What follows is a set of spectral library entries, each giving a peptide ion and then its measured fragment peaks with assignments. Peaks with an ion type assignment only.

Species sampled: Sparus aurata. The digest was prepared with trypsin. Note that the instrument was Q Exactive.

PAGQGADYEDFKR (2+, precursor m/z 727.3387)
101.0708/0.38 [imm Q] 102.0548/0.24 [imm E] 120.0802/0.87 [imm F] 136.0749/0.21 [imm Y] 141.1012/0.51 [a2] 158.0914/0.11 [y1-NH3] 169.0959/0.42 [b2] 175.1178/1.00 [y1]
226.1175/0.27 [b3] 244.0914/0.12 [internal GAD] 337.1485/0.13 [b4-NH3] 354.1753/0.12 [b4] 450.2790/0.16 [y3] 478.2124/0.15 [y7-NH3 2+] 694.3476/0.17 [y5] 857.4087/0.32 [y6]
972.4344/0.22 [y7] 1043.4757/0.13 [y8] 1100.4963/0.45 [y9] 1285.5651/0.29 [y11] 1356.5983/0.12 [y12] 1357.6082/0.17 [y12 isotope]
ID confidence: 0.99

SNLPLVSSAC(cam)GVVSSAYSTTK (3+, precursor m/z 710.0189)
147.1118/0.29 [y1] 248.1583/0.07 [y2] 297.1537/0.10 [b3-H2O] 298.1377/0.07 [b3-NH3] 317.1255/0.57 [internal C(cam)GV] 319.1052/0.13 [internal SAC(cam)] 349.2063/0.12 [y3] 376.1271/0.21 [internal SAC(cam)G]
394.2063/0.07 [b4-H2O] 436.2379/0.18 [y4] 599.3039/0.09 [y5] 670.3326/0.10 [y6] 757.3641/0.26 [y7] 844.3974/0.79 [y8] 943.4660/1.00 [y9] 1042.5341/0.14 [y10]
1099.5577/0.42 [y11]
ID confidence: 0.90

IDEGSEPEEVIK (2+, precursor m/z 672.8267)
102.0548/0.20 [imm E] 129.1016/1.00 [y1-H2O] 130.0856/0.10 [y1-NH3] 147.1119/0.26 [y1] 201.1222/0.23 [a2] 229.1169/0.29 [b2] 260.1949/0.08 [y2] 340.1479/0.06 [b3-H2O]
359.2626/0.05 [y3] 714.3983/0.40 [y6] 843.4381/0.05 [y7] 930.4661/0.09 [y8] 987.4999/0.16 [y9] 1116.5284/0.11 [y10] 1231.5604/0.13 [y11]
ID confidence: 0.99

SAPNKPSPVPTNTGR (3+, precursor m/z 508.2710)
131.0819/0.45 [a2] 157.0976/0.02 [internal PS-CO] 158.0929/0.02 [y1-NH3] 159.0767/0.21 [b2] 167.0819/0.05 [internal PS-H2O] 169.1339/0.07 [internal PV-CO] 171.1132/0.06 [internal PT-CO] 175.1192/0.07 [y1]
184.1085/0.04 [internal PN-CO] 185.0923/0.04 [internal PS] 197.1285/0.03 [internal PV] 199.1080/0.04 [internal PT] 212.1033/0.14 [internal PN] 216.0981/0.02 [internal TN] 232.1406/0.02 [y2] 243.1456/0.04 [internal NK]
313.1516/0.01 [internal PTN] 314.1643/0.02 [y6-H2O 2+] 323.1703/0.30 [y6 2+] 333.1889/0.02 [y3] 340.1985/0.15 [internal PNK] 381.2155/0.02 [internal PSPV] 430.2047/0.03 [y4-NH3] 437.2528/0.03 [internal PNKP]
447.2318/0.12 [y4] 524.2834/0.08 [internal PNKPS] 548.2798/0.21 [y5] 577.3203/0.02 [y11 2+] 621.3363/0.06 [internal PNKPSP] 627.3182/0.08 [y6-H2O] 628.3091/0.04 [y6-NH3] 645.3323/1.00 [y6]
664.3429/0.03 [b7-H2O] 682.3524/0.06 [b7] 682.8687/0.05 [y13 2+] 683.3665/0.05 [y13 2+ isotope] 744.3994/0.02 [y7] 841.4525/0.06 [y8] 878.4731/0.03 [b9] 928.4840/0.02 [y9]
1007.5275/0.03 [y10-H2O] 1025.5386/0.25 [y10]
ID confidence: 0.99

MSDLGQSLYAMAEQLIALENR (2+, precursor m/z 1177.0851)
171.1110/0.18 [internal LG] 175.1175/0.27 [y1] 186.0858/0.22 [internal GQ] 235.1056/0.13 [internal YA] 289.1598/0.25 [y2] 334.1048/0.31 [b3] 418.2014/0.25 [y3] 531.2839/0.23 [y4]
602.3216/0.65 [y5] 715.4071/0.32 [y6] 814.3719/0.17 [b8-H2O] 956.5499/0.21 [y8] 957.5486/0.23 [y8 isotope] 1085.5873/0.25 [y9] 1156.6271/0.72 [y10] 1287.6676/0.43 [y11]
1358.6893/0.73 [y12] 1521.7579/1.00 [y13] 1634.8365/0.20 [y14] 1635.8522/0.25 [y14 isotope] 1721.8732/0.49 [y15]
ID confidence: 0.99